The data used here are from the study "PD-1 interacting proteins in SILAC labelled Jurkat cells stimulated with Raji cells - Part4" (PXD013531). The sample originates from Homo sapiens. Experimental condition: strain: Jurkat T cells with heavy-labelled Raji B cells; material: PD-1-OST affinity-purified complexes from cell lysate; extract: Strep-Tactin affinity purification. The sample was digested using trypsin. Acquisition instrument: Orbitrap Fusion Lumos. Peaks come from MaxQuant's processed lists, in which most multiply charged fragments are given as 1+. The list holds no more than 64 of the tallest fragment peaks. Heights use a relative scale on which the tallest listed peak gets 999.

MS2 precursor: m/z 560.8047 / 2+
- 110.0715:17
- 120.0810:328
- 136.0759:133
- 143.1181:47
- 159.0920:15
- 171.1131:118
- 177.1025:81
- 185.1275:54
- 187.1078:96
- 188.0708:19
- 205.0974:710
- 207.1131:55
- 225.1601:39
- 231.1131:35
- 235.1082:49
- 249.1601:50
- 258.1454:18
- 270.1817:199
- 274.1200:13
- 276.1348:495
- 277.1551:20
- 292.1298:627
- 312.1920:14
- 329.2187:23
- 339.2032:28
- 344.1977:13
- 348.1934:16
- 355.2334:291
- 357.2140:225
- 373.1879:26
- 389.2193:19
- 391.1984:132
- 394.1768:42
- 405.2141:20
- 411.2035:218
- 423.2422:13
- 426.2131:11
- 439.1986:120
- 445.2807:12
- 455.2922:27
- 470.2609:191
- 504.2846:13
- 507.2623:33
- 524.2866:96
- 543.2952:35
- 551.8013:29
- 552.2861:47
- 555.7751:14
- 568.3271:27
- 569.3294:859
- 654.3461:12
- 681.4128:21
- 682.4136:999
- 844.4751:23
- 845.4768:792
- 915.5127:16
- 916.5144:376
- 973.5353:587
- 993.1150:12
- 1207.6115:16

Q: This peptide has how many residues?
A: 10 residues long.

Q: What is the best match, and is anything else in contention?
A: FGAYIVDGLR(+10)
ID confidence: secure, 99%

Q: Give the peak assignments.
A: imm F (120.0810), imm Y (136.0759), int. GL-CO (143.1181), int. GL (171.1131), a2 (177.1025), y1 (185.1275), b2 (205.0974), int. AY-CO (207.1131), int. AY (235.1082), int. YI-CO (249.1601), b3 (276.1348), int. YI (277.1551), int. GAY (292.1298), int. AYI (348.1934), y3 (355.2334), int. GAYI (405.2141), a4 (411.2035), y7 2+ (423.2422), b4 (439.1986), y4 (470.2609), a5 (524.2866), precursor-H2O 2+ (551.8013), b5 (552.2861), y5 (569.3294), y6 (682.4136), y7 (845.4768), y8 (916.5144), y9 (973.5353)

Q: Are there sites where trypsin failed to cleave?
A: Missed cleavages: none.

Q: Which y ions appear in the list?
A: y1, y3, y4, y5, y6, y7, y8 and y9.